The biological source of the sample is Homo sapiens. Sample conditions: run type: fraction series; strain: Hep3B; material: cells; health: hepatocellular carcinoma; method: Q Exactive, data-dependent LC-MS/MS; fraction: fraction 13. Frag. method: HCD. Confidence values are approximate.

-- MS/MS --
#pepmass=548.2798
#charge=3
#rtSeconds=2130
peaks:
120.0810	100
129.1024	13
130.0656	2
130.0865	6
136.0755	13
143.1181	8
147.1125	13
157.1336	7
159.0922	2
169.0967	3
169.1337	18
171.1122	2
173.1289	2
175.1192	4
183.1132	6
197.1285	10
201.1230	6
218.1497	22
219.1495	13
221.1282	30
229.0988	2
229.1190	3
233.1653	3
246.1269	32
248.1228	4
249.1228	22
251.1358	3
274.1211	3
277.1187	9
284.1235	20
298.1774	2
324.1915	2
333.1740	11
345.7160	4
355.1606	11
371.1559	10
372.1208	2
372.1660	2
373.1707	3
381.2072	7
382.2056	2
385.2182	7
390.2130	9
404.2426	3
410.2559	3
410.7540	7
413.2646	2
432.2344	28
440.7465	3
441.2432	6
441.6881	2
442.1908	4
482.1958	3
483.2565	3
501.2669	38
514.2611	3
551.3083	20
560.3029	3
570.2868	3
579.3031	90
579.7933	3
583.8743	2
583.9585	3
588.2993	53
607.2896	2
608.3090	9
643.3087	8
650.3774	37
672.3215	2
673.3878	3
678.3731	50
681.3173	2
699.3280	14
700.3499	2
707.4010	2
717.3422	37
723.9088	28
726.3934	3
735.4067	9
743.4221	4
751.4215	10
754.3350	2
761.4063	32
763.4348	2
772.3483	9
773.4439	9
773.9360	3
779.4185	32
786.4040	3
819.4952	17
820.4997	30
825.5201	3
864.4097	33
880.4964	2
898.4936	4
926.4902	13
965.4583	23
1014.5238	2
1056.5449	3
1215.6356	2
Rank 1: RGFAFVTFESPADAK
Match confidence: 0.99
Modifications: none
Calculated mass: 1641.8151 Da
Bonds covered: 10 of 14
Observed mass: 1641.818 Da
Order not shown by the fragments: R1-A4, P11-A12
Matched peaks: y1 at 147.11, y2 at 218.15, y3 at 333.17, y5 at 501.27, y5++ at 251.14, y6 at 588.30, y7 at 717.34, y8 at 864.41, y9 at 965.46, b4 at 432.23, b5 at 579.30, b6 at 678.37, b7 at 779.42, b7++ at 390.21, b8 at 926.49, y1-H2O at 129.10, y1-NH3 at 130.09, y2-NH3 at 201.12, y5-H2O at 483.26, y6-H2O at 570.29, y7-H2O at 699.33, b7-H2O at 761.41, b7-H2O++ at 381.21, a4 at 404.24, a5 at 551.31, a6 at 650.38, a7 at 751.42, a8 at 898.49, internal PA at 169.10, internal TF-CO at 221.13, internal TF at 249.12, internal FE at 277.12, internal PAD at 284.12, internal PADA at 355.16, internal SPAD at 371.16, Imm-F at 120.08